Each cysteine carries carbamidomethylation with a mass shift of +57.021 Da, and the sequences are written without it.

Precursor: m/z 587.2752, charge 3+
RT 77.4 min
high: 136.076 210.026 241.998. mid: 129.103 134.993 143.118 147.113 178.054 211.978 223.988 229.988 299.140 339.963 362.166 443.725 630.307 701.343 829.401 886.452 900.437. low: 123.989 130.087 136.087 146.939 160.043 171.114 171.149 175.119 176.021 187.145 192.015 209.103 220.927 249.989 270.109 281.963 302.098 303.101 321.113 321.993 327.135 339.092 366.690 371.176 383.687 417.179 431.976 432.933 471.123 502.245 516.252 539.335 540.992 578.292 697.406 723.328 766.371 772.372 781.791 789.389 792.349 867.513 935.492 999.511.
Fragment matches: y1 +K = 147.11, y4 +HMS = 502.25, y6 +GA = 630.31, y7 +A = 701.34, y8 +A = 772.37, y9 +G = 829.40, y10 +A = 900.44, y11 +V = 999.51, b2 +YY = 327.14, y1-H2O = 129.10, y1-NH3 = 130.09, a2 = 299.14, imm. Y = 136.08
Match: YYEGTFVAGAAGAHMSK
Match probability: 0.99
Modifications: none; Formula: C79H114N20O24S; Calculated mass: 1758.8036 Da; Precursor mass error: +0.1 ppm; Share of listed intensity explained: 33%; Backbone bonds with an ion: 9 of 16; Measured neutral mass: 1758.804 Da; Residues whose order the peaks leave open: E3-F6, G12-A13, H14-S16

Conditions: Enzyme used for proteolysis: trypsin. Recorded on Q Exactive.